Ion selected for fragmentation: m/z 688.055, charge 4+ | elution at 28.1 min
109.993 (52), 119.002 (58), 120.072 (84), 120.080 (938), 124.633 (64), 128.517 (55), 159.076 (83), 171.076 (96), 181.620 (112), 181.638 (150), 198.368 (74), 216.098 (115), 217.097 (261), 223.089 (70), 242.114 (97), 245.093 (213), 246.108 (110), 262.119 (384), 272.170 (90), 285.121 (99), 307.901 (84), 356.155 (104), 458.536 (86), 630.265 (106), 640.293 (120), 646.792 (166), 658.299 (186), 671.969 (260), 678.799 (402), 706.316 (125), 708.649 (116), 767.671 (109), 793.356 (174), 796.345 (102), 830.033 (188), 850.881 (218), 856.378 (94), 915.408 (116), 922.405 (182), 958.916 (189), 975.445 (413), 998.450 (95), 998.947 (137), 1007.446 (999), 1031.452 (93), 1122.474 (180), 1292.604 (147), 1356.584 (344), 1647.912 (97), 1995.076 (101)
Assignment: FNTSASQPSESKEPHAEESSEAM[Oxidation]PR (99%)
Chemical formula: C112H173N33O46S
Monoisotopic mass: 2748.1933 Da
Explained intensity: 70%
Bonds covered: 13 of 24
Source protein: Uncharacterized protein At5g13310 (T31B5_130, Q9LYU5)
Explained peaks: 120.08 Imm-F; 159.08 internal-SA; 216.10 internal-NT; 245.09 b2-NH3; 246.11 internal-SAS; 262.12 b2; 272.17 y2; 630.27 y11²⁺; 671.97 y18³⁺; 678.80 y12²⁺; 706.32 y6; 793.36 y7; 796.35 y22³⁺; 830.03 y23³⁺; 850.88 y15²⁺; 915.41 y16²⁺; 922.41 y8; 958.92 y17²⁺; 975.45 y18-CH4SO²⁺; 998.45 y18-H2O²⁺; 998.95 y18-NH3²⁺; 1007.45 y18²⁺; 1031.45 b10-H2O; 1122.47 y10; 1356.58 y12

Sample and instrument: The sample originates from Arabidopsis thaliana. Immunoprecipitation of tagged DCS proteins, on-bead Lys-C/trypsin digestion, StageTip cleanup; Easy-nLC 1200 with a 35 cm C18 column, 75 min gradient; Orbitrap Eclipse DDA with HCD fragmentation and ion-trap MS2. Proteolysis: trypsin. Fragmentation technique: HCD.